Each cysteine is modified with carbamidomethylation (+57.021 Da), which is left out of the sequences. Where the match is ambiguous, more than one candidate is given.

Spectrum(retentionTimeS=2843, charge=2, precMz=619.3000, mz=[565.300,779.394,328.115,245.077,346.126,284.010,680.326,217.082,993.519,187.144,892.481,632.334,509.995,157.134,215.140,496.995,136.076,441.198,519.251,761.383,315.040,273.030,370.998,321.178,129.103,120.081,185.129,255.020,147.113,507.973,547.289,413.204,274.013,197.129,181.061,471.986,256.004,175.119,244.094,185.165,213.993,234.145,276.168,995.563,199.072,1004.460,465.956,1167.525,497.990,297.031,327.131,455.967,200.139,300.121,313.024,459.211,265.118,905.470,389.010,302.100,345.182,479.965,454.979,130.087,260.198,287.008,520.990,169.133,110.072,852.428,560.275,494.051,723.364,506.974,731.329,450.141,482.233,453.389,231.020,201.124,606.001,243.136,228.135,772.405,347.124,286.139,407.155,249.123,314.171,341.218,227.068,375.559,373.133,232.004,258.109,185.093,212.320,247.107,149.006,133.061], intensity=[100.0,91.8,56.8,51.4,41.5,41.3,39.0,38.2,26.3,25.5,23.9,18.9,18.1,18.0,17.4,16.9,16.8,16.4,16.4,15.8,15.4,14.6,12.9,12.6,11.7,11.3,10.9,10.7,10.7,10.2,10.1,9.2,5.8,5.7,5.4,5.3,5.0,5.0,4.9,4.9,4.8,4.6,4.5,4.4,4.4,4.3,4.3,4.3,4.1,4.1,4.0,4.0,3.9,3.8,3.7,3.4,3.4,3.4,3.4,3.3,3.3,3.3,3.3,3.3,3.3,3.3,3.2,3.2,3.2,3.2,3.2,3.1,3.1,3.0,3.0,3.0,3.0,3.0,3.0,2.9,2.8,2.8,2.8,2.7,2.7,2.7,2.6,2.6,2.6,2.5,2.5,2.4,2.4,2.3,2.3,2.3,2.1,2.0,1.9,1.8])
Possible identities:
1) DQ(deam)TIVDPFSSK (99%)
Elemental formula: C54H84N12O21
Matched intensity: 59%
Bonds covered: 8 of 10
Protein match: Structural maintenance of chromosomes protein 3 (SMC3, Q9UQE7)
Residues: 16-26
Taxon: Homo sapiens
Matched peaks: 120.081 [immonium F], 129.103 [y1-H2O+], 130.087 [y1-NH3+], 147.113 [y1+], 187.144 [TI-CO internal], 197.129 [TI-H2O internal], 215.140 [TI internal], 217.082 [a2+], 227.068 [b2-H2O+], 234.145 [y2+], 245.077 [b2+], 321.178 [y3+], 328.115 [b3-H2O+], 346.126 [b3+], 441.198 [b4-H2O+], 459.211 [b4+], 547.289 [y5-H2O+], 565.300 [y5+], 680.326 [y6+], 761.383 [y7-H2O+], 779.394 [y7+], 892.481 [y8+], 993.519 [y9+], 1004.460 [b9+]

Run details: The sample originates from Homo sapiens. Proteins were cut into peptides with trypsin. MS/MS fragmentation: HCD.